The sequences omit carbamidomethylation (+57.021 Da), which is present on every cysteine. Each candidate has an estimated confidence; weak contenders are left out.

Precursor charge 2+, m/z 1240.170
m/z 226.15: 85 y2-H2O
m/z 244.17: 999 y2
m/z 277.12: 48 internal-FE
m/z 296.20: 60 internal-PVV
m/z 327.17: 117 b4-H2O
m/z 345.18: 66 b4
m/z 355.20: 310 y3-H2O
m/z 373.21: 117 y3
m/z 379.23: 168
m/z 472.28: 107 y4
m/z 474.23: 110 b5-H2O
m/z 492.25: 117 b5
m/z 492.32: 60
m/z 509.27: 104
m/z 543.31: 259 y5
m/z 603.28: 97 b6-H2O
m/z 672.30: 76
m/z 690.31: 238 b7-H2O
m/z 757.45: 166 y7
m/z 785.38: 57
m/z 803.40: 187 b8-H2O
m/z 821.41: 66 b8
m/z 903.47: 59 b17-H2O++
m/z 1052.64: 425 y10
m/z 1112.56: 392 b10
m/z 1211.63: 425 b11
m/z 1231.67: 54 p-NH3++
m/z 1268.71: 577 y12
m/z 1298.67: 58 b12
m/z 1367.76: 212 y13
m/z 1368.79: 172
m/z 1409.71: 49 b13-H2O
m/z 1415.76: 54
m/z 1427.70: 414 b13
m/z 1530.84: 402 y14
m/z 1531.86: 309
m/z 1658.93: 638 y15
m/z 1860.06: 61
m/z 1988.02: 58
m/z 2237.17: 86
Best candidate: TATAFESIKYVSEPVVTIAVEPK, 99%
Modified residues: none; Elemental formula: C114H183N25O36; Theoretical neutral mass: 2478.3258 Da; Matched intensity: 85%; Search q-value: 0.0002; From protein: Elongation factor 2 (fusA, A0A060HQK7); Location: 410-432; Organism: Nitrososphaera viennensis; Residues the ladder does not order: T1-A4, E6-I8, P14-V16, T17-I18, P22-K23

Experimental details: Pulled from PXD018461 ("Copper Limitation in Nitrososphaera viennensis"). The biological material was derived from Nitrososphaera viennensis EN76. The sample: strain: EN76; material: cells; treatment: copper limitation (TETA chelator); time: 13 days; extract: TRIzol protein extract. Digestion enzyme: trypsin. Mass spectrometer used: Q Exactive Plus. Fragment m/z values are singly charged equivalents where a charge could be assigned, and as recorded otherwise.